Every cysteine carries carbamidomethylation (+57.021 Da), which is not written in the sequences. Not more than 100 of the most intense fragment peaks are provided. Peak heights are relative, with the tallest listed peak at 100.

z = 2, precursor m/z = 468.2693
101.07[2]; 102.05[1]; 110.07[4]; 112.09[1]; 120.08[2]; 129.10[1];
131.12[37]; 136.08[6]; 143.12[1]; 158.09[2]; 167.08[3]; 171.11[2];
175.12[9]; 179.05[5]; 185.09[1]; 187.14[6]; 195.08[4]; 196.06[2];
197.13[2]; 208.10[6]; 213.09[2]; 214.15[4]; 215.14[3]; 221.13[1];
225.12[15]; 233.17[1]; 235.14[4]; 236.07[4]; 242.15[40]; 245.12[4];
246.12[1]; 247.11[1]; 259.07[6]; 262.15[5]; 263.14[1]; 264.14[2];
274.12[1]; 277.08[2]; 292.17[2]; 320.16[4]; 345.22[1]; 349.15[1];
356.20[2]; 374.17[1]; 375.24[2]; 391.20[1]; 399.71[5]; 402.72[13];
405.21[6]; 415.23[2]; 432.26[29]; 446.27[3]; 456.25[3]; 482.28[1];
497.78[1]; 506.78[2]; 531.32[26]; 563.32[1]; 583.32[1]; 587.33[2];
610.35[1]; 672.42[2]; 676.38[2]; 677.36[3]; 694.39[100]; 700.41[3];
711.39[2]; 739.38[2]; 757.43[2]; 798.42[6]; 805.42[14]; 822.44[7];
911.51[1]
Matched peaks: {"175.12": "y1 +R", "262.15": "y2 +S", "375.24": "y3 +I", "432.26": "y4 +G", "531.32": "y5 +V", "694.39": "y6 +Y", "822.44": "y7 +Q", "242.15": "b2 +LQ", "405.21": "b3 +Y", "158.09": "y1-NH3", "245.12": "y2-NH3", "415.23": "y4-NH3", "676.38": "y6-H2O", "677.36": "y6-NH3", "805.42": "y7-NH3", "402.72": "y7-H2O++", "225.12": "b2-NH3", "214.15": "a2", "143.12": "int(GI-CO)", "171.11": "int(GI)", "235.14": "int(YV-CO)", "263.14": "int(YV)", "320.16": "int(YVG)", "101.07": "imm(Q)", "112.09": "imm(R-NH3)", "136.08": "imm(Y)"}
Shortlist:
  LQYVGISR, 99%
PTMs: none | Chemical formula: C42H70N12O12 | Calculated monoisotopic mass: 934.5236 Da | Error: +0.5 ppm | Matched intensity: 68% | Bond coverage: 7 of 7 | Observed mass: 934.524 Da | Order not fixed by the main ion series: none

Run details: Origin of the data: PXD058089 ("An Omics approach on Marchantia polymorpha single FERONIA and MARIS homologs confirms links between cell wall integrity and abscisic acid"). organism=Marchantia polymorpha. Sample conditions: run type: fraction series; material: thallus with rhizoids; pooled conditions: Tak-1, Tak-2, Mpfer-1, Mpmri-1; extract: strong cation exchange fractionation; fraction: SCX fraction 8. Protein digestion was performed with trypsin. Acquired on Q Exactive Plus with HCD.